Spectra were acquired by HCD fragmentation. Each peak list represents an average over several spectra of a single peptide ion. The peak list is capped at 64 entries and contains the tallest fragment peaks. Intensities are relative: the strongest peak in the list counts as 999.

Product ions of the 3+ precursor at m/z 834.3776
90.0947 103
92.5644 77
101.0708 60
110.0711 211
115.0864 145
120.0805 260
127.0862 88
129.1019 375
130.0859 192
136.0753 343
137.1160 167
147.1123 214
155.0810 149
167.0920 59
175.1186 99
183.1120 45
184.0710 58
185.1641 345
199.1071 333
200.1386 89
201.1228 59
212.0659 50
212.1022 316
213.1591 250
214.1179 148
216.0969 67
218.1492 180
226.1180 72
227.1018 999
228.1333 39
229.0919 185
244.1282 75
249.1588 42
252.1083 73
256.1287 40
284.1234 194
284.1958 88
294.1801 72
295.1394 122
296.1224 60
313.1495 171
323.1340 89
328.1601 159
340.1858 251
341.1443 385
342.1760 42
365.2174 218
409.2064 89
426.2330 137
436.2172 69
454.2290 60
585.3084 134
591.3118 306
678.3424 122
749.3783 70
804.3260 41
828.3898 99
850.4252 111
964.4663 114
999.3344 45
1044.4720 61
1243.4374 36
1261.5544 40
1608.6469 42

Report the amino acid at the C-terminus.
The residue is lysine (K).

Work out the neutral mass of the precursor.
The m/z less the proton mass (1.00728), all multiplied by 3, is 2500.111 Da.

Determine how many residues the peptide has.
The peptide has 24 residues.

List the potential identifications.
GGPEIVNNLGCADC[Carbamidomethyl]HNTASPEFAK
Posterior probability: 0.99

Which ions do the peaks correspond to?
b(4) 341.1443, y(1)-H2O 129.1019, b(3) 212.1022, y(5) 591.3118, imm F 120.0805, internal PEI 340.1858, y(3) 365.2174, y(1) 147.1123, imm H 110.0711, internal GPE 284.1234, y(1)-NH3 130.0859, y(2) 218.1492, a(4) 313.1495, internal VNN 328.1601, a(5) 426.2330, y(6) 678.3424, y(9) 964.4663, y(8) 850.4252, b(4)-H2O 323.1340, y(2)-H2O 200.1386, y(7) 749.3783, b(5)-H2O 436.2172, b(5) 454.2290, y(2)-NH3 201.1228, y(3)++ 183.1120, internal NNL 342.1760, y(15)++ 804.3260, y(11) 1261.5544, internal ASP 256.1287

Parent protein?
Cytochrome c-552 (nrfA, P0ABK9), residues 150 to 173.

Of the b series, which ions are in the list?
b3, b4 and b5.

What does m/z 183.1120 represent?
m/z 183.1120, ion y(3)++, the last 3 residues (FAK), charge 2+.

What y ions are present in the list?
y1, y2, y3, y5, y6, y7, y8, y9, y11 and y15.